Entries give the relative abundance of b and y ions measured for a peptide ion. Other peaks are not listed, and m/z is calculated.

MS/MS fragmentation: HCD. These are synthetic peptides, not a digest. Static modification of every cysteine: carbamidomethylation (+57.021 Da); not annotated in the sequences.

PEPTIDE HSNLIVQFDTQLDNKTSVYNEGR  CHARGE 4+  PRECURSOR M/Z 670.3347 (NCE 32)
175.12/5 "y1"
181.10/2 "y3++"
225.10/10 "b2"
232.14/15 "y2"
283.16/14 "b5++"
319.65/3 "y5++"
332.69/8 "b6++"
339.14/10 "b3"
361.18/6 "y3"
396.72/2 "b7++"
452.23/87 "b4"
470.26/2 "b8++"
475.23/22 "y4"
527.27/2 "y9++"
565.31/100 "b5"
578.29/5 "b10++"
584.29/9 "y10++"
585.30/2 "b15+++"
638.29/45 "y5"
641.80/11 "y11++"
664.38/42 "b6"
698.35/22 "y12++"
705.34/2 "y18+++"
737.36/13 "y6"
762.38/11 "y13++"
792.44/23 "b7"
812.90/29 "y14++"
813.40/20 "b14++"
824.39/25 "y7"
870.41/27 "y15++"
925.44/29 "y8"
939.50/4 "b8"
943.95/39 "y16++"
1007.98/11 "y17++"
1053.53/6 "y9"
1054.53/7 "b9"
1057.51/7 "y18++"
1167.58/7 "y10"
1282.60/10 "y11"
1283.64/6 "b11"
1395.69/6 "y12"

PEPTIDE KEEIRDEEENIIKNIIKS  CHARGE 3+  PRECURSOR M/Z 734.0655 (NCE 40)
106.05/7 "y1"
234.14/68 "y2"
258.14/7 "b2"
347.23/8 "y3"
387.19/4 "b3"
450.72/3 "b7++"
515.25/8 "b8++"
579.77/18 "b9++"
636.79/100 "b10++"
656.37/6 "b5"
693.33/38 "b11++"
702.45/9 "y6"
749.87/10 "b12++"
771.40/9 "b6"
870.94/14 "b14++"
900.44/9 "b7"
1029.48/10 "b8"
1158.53/19 "b9"
1272.57/30 "b10"
1385.65/11 "b11"
1498.74/7 "b12"

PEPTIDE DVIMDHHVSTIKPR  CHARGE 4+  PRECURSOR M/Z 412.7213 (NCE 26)
175.12/3 "y1"
200.64/1 "y3++"
215.10/20 "b2"
257.18/1 "y4++"
272.17/10 "y2"
307.70/2 "y5++"
313.19/1 "y8+++"
328.19/2 "b3"
351.22/4 "y6++"
358.88/17 "y9+++"
397.22/10 "y10+++"
400.27/12 "y3"
400.75/5 "y7++"
440.90/49 "y11+++"
469.28/17 "y8++"
478.59/100 "y12+++"
513.35/7 "y4"
537.81/24 "y9++"
595.33/41 "y10++"
614.40/9 "y5"
660.85/51 "y11++"
701.43/21 "y6"
800.50/10 "y7"
937.56/7 "y8"

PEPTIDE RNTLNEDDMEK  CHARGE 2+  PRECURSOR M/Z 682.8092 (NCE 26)
147.11/49 "y1"
276.16/28 "y2"
372.20/2 "b3"
407.20/55 "y3"
479.71/7 "b8++"
485.28/13 "b4"
522.22/37 "y4"
599.33/8 "b5"
637.25/16 "y5"
728.37/11 "b6"
766.29/3 "y6"
843.40/50 "b7"
880.34/3 "y7"
958.42/100 "b8"
993.42/3 "y8"
1089.46/52 "b9"
1208.51/3 "y10"
1218.51/69 "b10"

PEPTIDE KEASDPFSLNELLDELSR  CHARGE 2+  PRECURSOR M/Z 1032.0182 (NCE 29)
175.12/25 "y1"
262.15/9 "y2"
329.18/9 "b3"
375.24/12 "y3"
416.21/9 "b4"
504.28/18 "y4"
531.24/100 "b5"
619.30/16 "y5"
766.90/12 "y13++"
975.48/9 "b9"
1088.56/13 "y9"
1201.64/13 "y10"
1288.67/14 "y11"
1532.80/30 "y13"

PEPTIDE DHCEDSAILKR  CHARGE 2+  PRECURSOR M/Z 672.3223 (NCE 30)
175.12/29 "y1"
253.09/100 "b2"
303.21/12 "y2"
413.12/27 "b3"
416.30/8 "y3"
542.17/5 "b4"
546.28/8 "y9++"
600.42/4 "y5"
614.81/89 "y10++"
657.19/5 "b5"
687.45/27 "y6"
802.48/20 "y7"
928.35/6 "b8"
931.52/39 "y8"
1041.43/6 "b9"
1091.55/98 "y9"

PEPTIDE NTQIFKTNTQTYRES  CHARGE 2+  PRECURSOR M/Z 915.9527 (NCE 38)
216.10/57 "b2"
344.16/90 "b3"
391.19/14 "y3"
457.24/24 "b4"
554.26/18 "y4"
614.30/9 "y10++"
655.30/18 "y5"
687.84/3 "y11++"
783.36/15 "y6"
833.45/4 "b7"
884.41/26 "y7"
998.45/42 "y8"
1099.50/100 "y9"
1227.60/62 "y10"
1374.66/82 "y11"
1487.75/29 "y12"
1615.81/4 "y13"

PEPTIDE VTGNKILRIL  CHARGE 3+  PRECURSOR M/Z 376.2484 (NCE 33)
132.10/4 "y1"
201.12/5 "b2"
245.19/4 "y2"
372.19/1 "b4"
378.28/7 "y6++"
401.29/26 "y3"
435.30/5 "y7++"
463.81/6 "y8++"
514.37/100 "y4"
627.46/86 "y5"
755.55/23 "y6"
869.59/7 "y7"
926.61/3 "y8"

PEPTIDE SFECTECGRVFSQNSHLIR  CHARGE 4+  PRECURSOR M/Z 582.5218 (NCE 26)
175.12/5 "y1"
235.11/36 "b2"
269.68/3 "y4++"
288.20/2 "y2"
364.15/8 "b3"
370.21/2 "y6++"
401.29/2 "y3"
471.93/7 "y12+++"
477.76/3 "y8++"
525.27/12 "y13+++"
538.35/4 "y4"
551.29/3 "y9++"
568.29/12 "y14+++"
601.97/43 "y15+++"
625.38/4 "y5"
655.31/97 "y16+++"
698.33/100 "y17+++"
707.39/4 "y12++"
739.42/5 "y6"
747.35/3 "y18+++"
787.40/17 "y13++"
851.93/11 "y14++"
902.45/25 "y15++"
954.51/3 "y8"

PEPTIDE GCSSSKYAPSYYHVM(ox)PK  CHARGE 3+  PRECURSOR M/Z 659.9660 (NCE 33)
147.11/36 "y1"
218.06/84 "b2"
244.17/88 "y2"
305.09/17 "b3"
314.17/58 "y5++"
391.20/60 "y3"
395.70/31 "y6++"
477.23/15 "y7++"
490.27/56 "y4"
520.75/5 "y8++"
569.27/80 "y9++"
604.79/9 "y10++"
607.25/8 "b6"
627.33/100 "y5"
686.32/17 "y11++"
744.81/9 "b13++"
750.37/7 "y12++"
770.31/35 "b7"
790.39/66 "y6"
837.40/6 "y14++"
841.35/95 "b8"
880.92/19 "y15++"
953.45/29 "y7"
1025.44/27 "b10"
1040.49/30 "y8"
1137.54/72 "y9"
1188.50/23 "b11"
1208.58/15 "y10"
1351.56/16 "b12"
1371.64/9 "y11"

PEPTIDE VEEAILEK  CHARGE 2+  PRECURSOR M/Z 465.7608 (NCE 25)
147.11/4 "y1"
229.12/59 "b2"
251.67/1 "y4++"
276.16/6 "y2"
287.18/1 "y5++"
351.71/1 "y6++"
358.16/5 "b3"
389.24/12 "y3"
416.23/1 "y7++"
429.20/3 "b4"
502.32/7 "y4"
542.28/2 "b5"
573.36/17 "y5"
655.37/1 "b6"
702.40/100 "y6"
784.41/1 "b7"
831.45/48 "y7"

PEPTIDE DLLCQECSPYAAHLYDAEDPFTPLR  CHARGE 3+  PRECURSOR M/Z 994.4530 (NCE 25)
175.12/6 "y1"
229.12/57 "b2"
342.20/32 "b3"
502.23/10 "b4"
630.29/7 "b5"
730.42/49 "y6"
759.33/8 "b6"
787.39/6 "y13++"
822.90/6 "y14++"
845.45/8 "y7"
858.42/8 "y15++"
988.48/83 "y17++"
1032.00/49 "y18++"
1112.01/70 "y19++"
1160.56/9 "y10"
1176.53/100 "y20++"
1240.56/58 "y21++"
1320.58/93 "y22++"
1377.12/9 "y23++"
1573.76/7 "y13"

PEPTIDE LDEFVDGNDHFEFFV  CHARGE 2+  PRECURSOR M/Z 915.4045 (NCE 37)
118.09/2 "y1"
229.12/100 "b2"
265.15/25 "y2"
358.16/66 "b3"
505.23/11 "b4"
825.39/5 "y6"
1142.47/6 "b10"
1226.51/5 "y10"
1289.54/4 "b11"
1418.59/8 "b12"

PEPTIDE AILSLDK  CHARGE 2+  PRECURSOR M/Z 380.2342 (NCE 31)
147.11/23 "y1"
185.13/32 "b2"
262.14/77 "y2"
288.17/1 "y5++"
298.21/1 "b3"
375.22/35 "y3"
462.26/68 "y4"
575.34/100 "y5"
688.42/4 "y6"